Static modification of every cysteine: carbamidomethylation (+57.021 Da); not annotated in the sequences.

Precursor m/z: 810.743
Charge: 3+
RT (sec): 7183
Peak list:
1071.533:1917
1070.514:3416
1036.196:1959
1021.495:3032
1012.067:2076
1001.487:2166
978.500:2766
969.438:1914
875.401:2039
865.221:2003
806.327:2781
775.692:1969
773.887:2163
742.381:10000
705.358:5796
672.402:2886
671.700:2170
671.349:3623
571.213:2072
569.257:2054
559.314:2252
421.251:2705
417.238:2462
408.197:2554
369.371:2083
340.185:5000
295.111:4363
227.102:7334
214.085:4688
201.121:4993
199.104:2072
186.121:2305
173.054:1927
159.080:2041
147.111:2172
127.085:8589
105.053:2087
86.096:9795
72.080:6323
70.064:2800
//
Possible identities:
1. FM[Oxidation]LVDDK[Carbamyl]LPELDNVASYVFR: 35%
Neutral mass: 2429.207 Da
Explained peaks: {"imm. P": 70.064, "imm. V": 72.080, "imm. L/I": 86.096, "b2": 295.111, "internal LPE": 340.185, "b3": 408.197, "y3": 421.251, "internal PELDN": 569.257, "y5": 671.349, "y12(2+)": 705.358, "y6": 742.381, "b8": 1021.495, "y9": 1070.514}

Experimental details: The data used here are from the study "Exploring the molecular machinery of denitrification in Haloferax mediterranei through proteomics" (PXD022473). Organism(s): Haloferax mediterranei ATCC 33500. Sample details: strain: R-4 (ATCC 33500); material: membrane fraction (detergent micelles); genotype: wild type; treatment: anaerobic with 50 mM nitrate (denitrifying); time: 6 days anaerobic incubation; medium: 20% salt water with 0.5% yeast extract; extract: Triton X-100 solubilised membrane proteins; method: reversed-phase peptide LC, positive ESI QTOF, Auto MS/MS. The digesting enzyme was trypsin. Precursors were fragmented using CID.